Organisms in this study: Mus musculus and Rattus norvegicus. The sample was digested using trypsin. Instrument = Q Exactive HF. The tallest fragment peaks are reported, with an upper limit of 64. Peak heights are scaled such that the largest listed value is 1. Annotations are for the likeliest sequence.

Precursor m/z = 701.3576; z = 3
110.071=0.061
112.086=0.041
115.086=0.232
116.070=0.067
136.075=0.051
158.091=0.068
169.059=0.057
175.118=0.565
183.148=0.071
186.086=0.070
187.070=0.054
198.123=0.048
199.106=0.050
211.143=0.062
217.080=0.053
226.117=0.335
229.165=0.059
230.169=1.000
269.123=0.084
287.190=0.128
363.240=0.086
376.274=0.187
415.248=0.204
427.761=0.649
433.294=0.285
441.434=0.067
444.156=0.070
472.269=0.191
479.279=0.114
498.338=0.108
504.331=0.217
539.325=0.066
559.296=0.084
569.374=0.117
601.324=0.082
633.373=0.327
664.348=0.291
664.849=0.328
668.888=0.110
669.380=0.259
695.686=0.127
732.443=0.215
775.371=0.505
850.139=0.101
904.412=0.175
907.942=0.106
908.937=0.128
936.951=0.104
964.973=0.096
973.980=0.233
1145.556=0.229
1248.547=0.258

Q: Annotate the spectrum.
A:
- immonium R-NH3, 112.086
- y1-NH3, 158.091
- y1, 175.118
- intact tag, 230.169
- b1, 287.190
- y6++, 363.240
- b2, 415.248
- y7++, 427.761
- b3, 472.269
- y4, 498.338
- b4, 559.296
- y5, 569.374
- y12++, 664.348
- y12++ 13C, 664.849
- p-NH3+++, 695.686
- b6, 775.371
- b7, 904.412
- b16++, 907.942
- b11, 1248.547

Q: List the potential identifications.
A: (tmt)-GQGSTDEGTADERAPLIR 99%

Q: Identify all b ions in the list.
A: b1, b2, b3, b4, b6, b7, b11 and b16.

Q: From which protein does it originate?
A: Lysosome membrane protein 2 (Scarb2, P27615, Rattus norvegicus), residues 460 to 477.